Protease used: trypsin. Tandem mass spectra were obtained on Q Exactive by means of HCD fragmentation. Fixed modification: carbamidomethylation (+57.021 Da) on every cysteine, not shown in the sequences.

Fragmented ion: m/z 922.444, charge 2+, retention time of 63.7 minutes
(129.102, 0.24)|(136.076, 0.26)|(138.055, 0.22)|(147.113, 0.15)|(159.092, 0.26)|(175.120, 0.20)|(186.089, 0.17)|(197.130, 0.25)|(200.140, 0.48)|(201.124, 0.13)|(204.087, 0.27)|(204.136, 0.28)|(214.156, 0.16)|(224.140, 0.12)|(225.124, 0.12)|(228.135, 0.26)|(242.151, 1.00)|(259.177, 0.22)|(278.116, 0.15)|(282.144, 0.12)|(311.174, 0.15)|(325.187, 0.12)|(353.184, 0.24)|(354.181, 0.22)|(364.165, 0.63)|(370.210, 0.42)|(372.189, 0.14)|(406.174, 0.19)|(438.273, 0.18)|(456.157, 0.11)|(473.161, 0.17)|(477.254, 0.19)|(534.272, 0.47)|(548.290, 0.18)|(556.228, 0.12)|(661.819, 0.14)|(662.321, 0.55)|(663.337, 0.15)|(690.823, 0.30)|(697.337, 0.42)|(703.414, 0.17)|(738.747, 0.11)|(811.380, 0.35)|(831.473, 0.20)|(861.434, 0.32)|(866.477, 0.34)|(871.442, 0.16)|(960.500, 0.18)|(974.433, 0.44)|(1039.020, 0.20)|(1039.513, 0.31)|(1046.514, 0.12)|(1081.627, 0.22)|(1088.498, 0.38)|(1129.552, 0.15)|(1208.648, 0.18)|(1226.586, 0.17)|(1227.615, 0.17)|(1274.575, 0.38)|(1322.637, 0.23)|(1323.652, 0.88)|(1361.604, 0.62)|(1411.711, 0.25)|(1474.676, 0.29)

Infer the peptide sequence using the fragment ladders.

Precursor neutral mass is 1842.873 Da (m/z 922.444, charge state 2+).

Reading from the C-terminal end, the y series starts at water plus a proton (19.018):
y1 147.113: +128.095 = K
y2 204.136: +57.023 = G
y3 364.165: +160.029 = C(+57.02)
y4 477.254: +113.089 = L/I
y5 534.272: +57.018 = G
y6 697.337: +163.065 = Y
y7 811.380: +114.043 = N
y8 974.433: +163.053 = Y
y10 1274.575: +300.142 = a gap, perhaps H + Y, or N + W
y11 1361.604: +87.029 = S
y12 1474.676: +113.072 = L/I
Gap between the last y ion and the whole peptide (MH+): 369.20 = unidentified residues

From a start of one proton (1.007), the b ions read from the N-terminal end:
b(n) 242.151: +241.144 = a gap, perhaps L/I + Q
b(n) 370.210: +128.059 = Q

The steps fix {241.144}QLS{300.142}YNYGLCGK, where a mass stands for residues that they leave open. Leu and Ile weigh the same, so both are written L.

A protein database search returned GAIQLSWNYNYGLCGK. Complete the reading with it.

The gap of 241.144 is GAI, calculated 241.143.
The gap of 300.142 is WN, calculated 300.122.
The peptide's calculated mass is 1842.872 Da.

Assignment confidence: confident, 99%
Labelled peaks:
129.102 → y1-H2O
136.076 → Imm-Y
147.113 → y1
159.092 → Imm-W
201.124 → int LS
204.136 → y2
214.156 → a3
224.140 → b3-H2O
242.151 → b3
278.116 → int NY
353.184 → b4-NH3
364.165 → y3
370.210 → b4
477.254 → y4
534.272 → y5
697.337 → y6
811.380 → y7
974.433 → y8
1088.498 → y9
1129.552 → b10-H2O
1274.575 → y10
1361.604 → y11
1474.676 → y12